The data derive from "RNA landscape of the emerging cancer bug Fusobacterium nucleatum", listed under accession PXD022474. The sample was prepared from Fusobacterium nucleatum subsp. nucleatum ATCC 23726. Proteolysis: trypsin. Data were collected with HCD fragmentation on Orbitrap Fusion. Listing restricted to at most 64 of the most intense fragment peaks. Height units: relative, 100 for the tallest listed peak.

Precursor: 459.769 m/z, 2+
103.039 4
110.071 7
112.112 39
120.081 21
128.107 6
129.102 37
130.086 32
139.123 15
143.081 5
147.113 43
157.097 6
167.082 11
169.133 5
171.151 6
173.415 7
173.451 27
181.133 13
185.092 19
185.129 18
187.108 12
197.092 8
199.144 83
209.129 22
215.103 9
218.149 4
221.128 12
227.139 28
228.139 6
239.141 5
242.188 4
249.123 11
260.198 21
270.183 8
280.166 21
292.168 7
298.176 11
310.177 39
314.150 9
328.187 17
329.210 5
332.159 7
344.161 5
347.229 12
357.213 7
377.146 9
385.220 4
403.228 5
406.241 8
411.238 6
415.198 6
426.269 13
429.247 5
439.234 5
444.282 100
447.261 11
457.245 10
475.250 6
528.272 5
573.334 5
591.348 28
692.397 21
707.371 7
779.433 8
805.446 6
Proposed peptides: {"(+26)-LSTFPSIK": "90%"}
Calculated monoisotopic mass: 917.5222 Da | Explained intensity: 74% | Bond coverage: 7 of 7 | From protein: SH3b domain-containing protein (HMPREF0397_0745, D5RC10) | Protein positions: 236-243 | Species: Fusobacterium nucleatum | Measured neutral mass: 917.523 Da | Order not shown by the fragments: none
Peak identities:
103.039 4 unassigned
110.071 7 unassigned
112.112 39 a1+
120.081 21 imm. F
128.107 6 unassigned
129.102 37 y1-H2O+
130.086 32 y1-NH3+
139.123 15 unassigned
143.081 5 unassigned
147.113 43 y1+
157.097 6 internal PS-CO
167.082 11 internal PS-H2O
169.133 5 unassigned
171.151 6 unassigned
173.415 7 unassigned
173.451 27 unassigned
181.133 13 unassigned
185.092 19 internal PS
185.129 18 unassigned
187.108 12 unassigned
197.092 8 unassigned
199.144 83 a2+
209.129 22 b2-H2O+
215.103 9 unassigned
218.149 4 unassigned
221.128 12 internal TF-CO
227.139 28 b2+
228.139 6 unassigned
239.141 5 unassigned
242.188 4 y2-H2O+
249.123 11 internal TF
260.198 21 y2+
270.183 8 unassigned
280.166 21 internal PSI-H2O
292.168 7 unassigned
298.176 11 internal PSI
310.177 39 b3-H2O+
314.150 9 internal FPS-H2O
328.187 17 b3+
329.210 5 unassigned
332.159 7 internal FPS
344.161 5 unassigned
347.229 12 y3+
357.213 7 unassigned
377.146 9 unassigned
385.220 4 unassigned
403.228 5 unassigned
406.241 8 unassigned
411.238 6 unassigned
415.198 6 unassigned
426.269 13 y4-H2O+
429.247 5 unassigned
439.234 5 unassigned
444.282 100 y4+
447.261 11 a4+
457.245 10 b4-H2O+
475.250 6 b4+
528.272 5 unassigned
573.334 5 y5-H2O+
591.348 28 y5+
692.397 21 y6+
707.371 7 unassigned
779.433 8 y7+
805.446 6 unassigned